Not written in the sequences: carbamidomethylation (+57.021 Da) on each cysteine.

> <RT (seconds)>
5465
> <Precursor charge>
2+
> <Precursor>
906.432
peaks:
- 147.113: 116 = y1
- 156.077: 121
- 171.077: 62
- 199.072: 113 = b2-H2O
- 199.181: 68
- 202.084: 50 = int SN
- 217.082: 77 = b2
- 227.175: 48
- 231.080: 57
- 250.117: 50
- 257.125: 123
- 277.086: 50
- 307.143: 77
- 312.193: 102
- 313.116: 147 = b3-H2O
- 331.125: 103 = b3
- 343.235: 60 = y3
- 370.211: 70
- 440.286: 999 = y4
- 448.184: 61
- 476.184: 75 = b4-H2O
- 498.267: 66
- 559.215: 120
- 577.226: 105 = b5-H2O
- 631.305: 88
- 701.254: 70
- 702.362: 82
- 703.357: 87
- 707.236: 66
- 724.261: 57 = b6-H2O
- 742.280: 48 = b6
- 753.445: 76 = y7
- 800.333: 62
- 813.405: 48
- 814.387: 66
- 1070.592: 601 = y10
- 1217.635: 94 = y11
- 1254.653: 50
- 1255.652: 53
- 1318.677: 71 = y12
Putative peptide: ESNYTM(+15.99)PGYALEPPVK (prob. 0.99)
PTMs: oxidation on M6
Chemical formula: C81H122N18O27S
Explained intensity: 62%
Bonds covered: 9 of 15
Source protein: Deaminated glutathione amidase (Nit1, Q7TQ94)
Protein positions: 178-193

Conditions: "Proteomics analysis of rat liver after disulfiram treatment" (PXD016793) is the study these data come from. Sampled organism(s): Rattus norvegicus. Experimental condition: strain: Sprague-Dawley; material: liver; treatment: disulfiram; dose: 100 mg/kg body weight; medium: standard diet; time: 12 weeks. The protease here was trypsin. Run on Q Exactive, fragmented with HCD.